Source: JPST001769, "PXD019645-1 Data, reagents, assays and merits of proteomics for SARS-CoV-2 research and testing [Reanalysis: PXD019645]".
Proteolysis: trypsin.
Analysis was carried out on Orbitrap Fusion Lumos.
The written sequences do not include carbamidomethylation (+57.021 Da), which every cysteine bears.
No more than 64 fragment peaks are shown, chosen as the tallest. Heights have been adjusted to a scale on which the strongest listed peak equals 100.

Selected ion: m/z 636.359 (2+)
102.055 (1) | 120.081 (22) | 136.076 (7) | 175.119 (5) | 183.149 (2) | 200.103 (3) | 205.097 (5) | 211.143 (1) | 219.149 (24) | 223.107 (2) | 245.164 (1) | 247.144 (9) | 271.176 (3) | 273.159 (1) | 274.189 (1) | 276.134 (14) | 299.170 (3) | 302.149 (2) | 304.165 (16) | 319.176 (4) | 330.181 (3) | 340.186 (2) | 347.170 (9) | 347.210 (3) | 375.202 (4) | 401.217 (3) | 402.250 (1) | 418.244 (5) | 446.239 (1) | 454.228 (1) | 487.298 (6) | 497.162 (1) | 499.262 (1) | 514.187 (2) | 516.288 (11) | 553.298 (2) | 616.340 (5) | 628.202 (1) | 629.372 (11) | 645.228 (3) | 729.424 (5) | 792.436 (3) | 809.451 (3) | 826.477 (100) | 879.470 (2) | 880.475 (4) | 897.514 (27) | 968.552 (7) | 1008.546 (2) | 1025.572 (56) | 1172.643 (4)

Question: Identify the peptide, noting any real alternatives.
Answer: VFGAAPLENVVR [secure]

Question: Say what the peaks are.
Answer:
y(1) 175.119
y(2) 274.189
y(4) 487.298
y(5) 616.340
y(6) 729.424
y(7) 826.477
y(8) 897.514
y(9) 968.552
y(10) 1025.572
y(11) 1172.643
b(2) 247.144
b(3) 304.165
b(4) 375.202
b(5) 446.239
y(7)-NH3 809.451
y(10)-NH3 1008.546
a(2) 219.149
a(4) 347.210
a(5) 418.244
PL-CO internal 183.149
GAA internal 200.103
FG internal 205.097
PL internal 211.143
FGA internal 276.134
PLE internal 340.186
FGAA internal 347.170
PLEN internal 454.228
PLENV internal 553.298
imm E 102.055
imm F 120.081

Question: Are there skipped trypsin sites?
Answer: Zero.

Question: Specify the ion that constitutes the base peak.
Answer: Peak at m/z 826.477, assigned y(7): the last 7 residues (PLENVVR), charge 1+.

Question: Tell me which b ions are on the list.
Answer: b2, b3, b4 and b5.